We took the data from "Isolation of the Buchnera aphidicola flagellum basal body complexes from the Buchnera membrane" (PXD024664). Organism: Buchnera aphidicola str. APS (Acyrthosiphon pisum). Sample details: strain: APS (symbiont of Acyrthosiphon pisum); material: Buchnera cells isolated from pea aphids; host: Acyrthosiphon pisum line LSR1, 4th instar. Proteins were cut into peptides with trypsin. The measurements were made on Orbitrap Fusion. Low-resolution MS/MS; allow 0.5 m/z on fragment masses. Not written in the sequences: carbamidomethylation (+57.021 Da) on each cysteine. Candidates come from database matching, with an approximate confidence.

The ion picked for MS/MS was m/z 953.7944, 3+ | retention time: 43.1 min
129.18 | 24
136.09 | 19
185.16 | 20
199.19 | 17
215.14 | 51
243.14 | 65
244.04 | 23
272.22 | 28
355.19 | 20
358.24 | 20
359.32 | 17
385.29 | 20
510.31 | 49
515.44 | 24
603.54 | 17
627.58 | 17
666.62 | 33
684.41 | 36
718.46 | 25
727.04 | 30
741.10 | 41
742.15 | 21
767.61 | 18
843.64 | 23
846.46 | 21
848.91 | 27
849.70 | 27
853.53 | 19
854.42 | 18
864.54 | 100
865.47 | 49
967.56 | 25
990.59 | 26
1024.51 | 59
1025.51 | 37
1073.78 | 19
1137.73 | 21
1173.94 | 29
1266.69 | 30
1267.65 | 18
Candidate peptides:
#1 IEDGVLESEHSGNLIELCPTGVFTDK [0.99]
Modifications: only the fixed ones
Elemental formula: C123H195N31O45S
Monoisotopic mass: 2858.3644 Da
Precursor mass error: -1.1 ppm
Intensity explained: 63%
Bonds covered: 13 of 25
Protein match: NADH-quinone oxidoreductase subunit G (nuoG, P57257)
Position in protein: 184-209
Measured neutral mass: 2858.361 Da
Explained peaks: 510.31 [y4] | 666.62 [y6] | 767.61 [y7] | 864.54 [y8] | 1024.51 [y9] | 1137.73 [y10] | 1266.69 [y11] | 1173.94 [y21^2+] | 243.14 [b2] | 358.24 [b3] | 843.64 [b8] | 684.41 [b13^2+] | 741.10 [b14^2+] | 129.18 [y1-H2O] | 846.46 [y8-H2O] | 215.14 [a2] | 627.58 [b12^2+ or b6] | 865.47 [y8 isotope] | 1025.51 [y9 isotope] | 1267.65 [y11 isotope]